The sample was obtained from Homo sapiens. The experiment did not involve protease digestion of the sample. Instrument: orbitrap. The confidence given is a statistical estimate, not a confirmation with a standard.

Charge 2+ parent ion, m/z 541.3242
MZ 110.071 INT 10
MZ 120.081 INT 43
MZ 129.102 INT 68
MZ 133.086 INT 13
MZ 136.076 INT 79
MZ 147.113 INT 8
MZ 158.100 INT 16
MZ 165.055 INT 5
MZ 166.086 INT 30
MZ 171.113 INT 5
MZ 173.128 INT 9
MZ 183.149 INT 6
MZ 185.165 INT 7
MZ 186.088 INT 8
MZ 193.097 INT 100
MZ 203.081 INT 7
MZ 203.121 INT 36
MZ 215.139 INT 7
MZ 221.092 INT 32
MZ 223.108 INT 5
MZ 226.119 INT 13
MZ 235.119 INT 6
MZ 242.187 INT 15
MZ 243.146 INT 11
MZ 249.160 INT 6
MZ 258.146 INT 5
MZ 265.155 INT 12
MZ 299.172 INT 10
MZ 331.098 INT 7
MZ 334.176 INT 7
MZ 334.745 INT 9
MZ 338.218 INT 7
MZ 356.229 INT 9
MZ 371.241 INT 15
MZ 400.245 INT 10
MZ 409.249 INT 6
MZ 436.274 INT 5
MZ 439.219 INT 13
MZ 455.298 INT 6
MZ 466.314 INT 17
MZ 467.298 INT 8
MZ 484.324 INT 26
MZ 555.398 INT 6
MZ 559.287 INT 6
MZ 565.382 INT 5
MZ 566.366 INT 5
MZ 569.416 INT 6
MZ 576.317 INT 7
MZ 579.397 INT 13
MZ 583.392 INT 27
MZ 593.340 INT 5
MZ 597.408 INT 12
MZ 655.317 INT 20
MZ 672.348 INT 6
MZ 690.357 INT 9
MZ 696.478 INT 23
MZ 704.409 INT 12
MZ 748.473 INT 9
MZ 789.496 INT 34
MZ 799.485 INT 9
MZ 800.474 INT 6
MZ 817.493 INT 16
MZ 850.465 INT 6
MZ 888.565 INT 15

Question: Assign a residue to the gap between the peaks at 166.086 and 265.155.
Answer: Observed 99.069, residue mass 99.068, matched to valine (V).

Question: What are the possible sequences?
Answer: {"GYIKNKLVF": "98%"}

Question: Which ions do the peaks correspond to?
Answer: 120.08 imm F | 136.08 imm Y | 166.09 y1 | 193.10 a2 | 203.08 b2-H2O | 221.09 b2 | 242.19 internal IK | 243.15 internal KN | 265.16 y2 | 334.18 b3 | 356.23 internal IKN | 371.24 internal KNK | 400.25 b7-H2O(2+) | 409.25 b7(2+) | 455.30 internal NKLV | 484.32 internal IKNK | 559.29 b5-NH3 | 576.32 b5 | 704.41 b6 | 748.47 y6 | 789.50 a7 | 799.49 b7-H2O | 800.47 b7-NH3 | 817.49 b7